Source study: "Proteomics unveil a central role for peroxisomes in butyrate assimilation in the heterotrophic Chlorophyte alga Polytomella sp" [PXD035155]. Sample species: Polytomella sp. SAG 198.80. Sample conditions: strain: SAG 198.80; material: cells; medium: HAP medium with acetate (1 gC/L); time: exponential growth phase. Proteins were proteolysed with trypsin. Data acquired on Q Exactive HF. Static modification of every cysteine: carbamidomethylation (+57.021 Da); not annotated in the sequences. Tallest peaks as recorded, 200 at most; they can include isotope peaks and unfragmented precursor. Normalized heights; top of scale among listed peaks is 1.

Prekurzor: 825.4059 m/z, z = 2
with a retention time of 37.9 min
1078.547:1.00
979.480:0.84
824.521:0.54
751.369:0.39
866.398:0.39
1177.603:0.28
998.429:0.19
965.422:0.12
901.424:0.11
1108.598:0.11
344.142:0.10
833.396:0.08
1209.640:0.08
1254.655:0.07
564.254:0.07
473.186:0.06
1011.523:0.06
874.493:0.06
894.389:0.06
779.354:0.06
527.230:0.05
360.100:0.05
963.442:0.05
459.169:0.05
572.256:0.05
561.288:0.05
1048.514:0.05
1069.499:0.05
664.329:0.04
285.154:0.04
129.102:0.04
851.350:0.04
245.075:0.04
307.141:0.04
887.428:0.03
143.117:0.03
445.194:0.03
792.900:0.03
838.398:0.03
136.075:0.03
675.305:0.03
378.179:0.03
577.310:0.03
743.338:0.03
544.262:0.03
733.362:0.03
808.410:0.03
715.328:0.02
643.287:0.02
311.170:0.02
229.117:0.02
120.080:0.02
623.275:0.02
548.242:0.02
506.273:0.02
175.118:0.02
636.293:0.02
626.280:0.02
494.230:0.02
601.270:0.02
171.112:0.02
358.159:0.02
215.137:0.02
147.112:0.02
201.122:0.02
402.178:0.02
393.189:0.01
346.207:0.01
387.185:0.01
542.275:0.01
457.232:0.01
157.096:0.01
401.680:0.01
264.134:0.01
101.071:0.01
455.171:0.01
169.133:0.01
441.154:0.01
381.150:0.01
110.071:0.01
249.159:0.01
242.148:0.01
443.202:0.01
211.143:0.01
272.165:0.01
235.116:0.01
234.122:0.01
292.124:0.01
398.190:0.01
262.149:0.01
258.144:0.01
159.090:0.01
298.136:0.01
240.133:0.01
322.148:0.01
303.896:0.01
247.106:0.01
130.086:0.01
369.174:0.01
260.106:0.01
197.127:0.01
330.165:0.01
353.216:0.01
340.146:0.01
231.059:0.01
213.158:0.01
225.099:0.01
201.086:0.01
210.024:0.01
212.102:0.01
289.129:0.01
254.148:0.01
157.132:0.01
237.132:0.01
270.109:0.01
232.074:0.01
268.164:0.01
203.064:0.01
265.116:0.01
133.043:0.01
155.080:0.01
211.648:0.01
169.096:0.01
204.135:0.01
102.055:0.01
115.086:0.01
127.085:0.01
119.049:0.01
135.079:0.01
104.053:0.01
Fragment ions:
175.118 y1
262.149 y2
393.189 y3
506.273 y4
577.310 y5
751.369 y7
866.398 y8
979.480 y9
1078.547 y10
1177.603 y11
229.117 b2
344.142 b3
473.186 b4
572.256 b5
733.362 y7-18
455.171 b4-18
201.122 a2
203.064 int. DS
213.158 int. VL
231.059 int. DD
245.075 int. DE
360.100 int. DDE
459.169 int. DDEV
102.055 Imm-E
104.053 Imm-M
ID: LDDEVVLDSSAIMSR (confident)
PTMs: none | Cleavages seen: 12 of 14 | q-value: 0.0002 | Protein match: Prostaglandin E synthase 2 (PPAR00522_LOCUS386, A0A7S0Y748)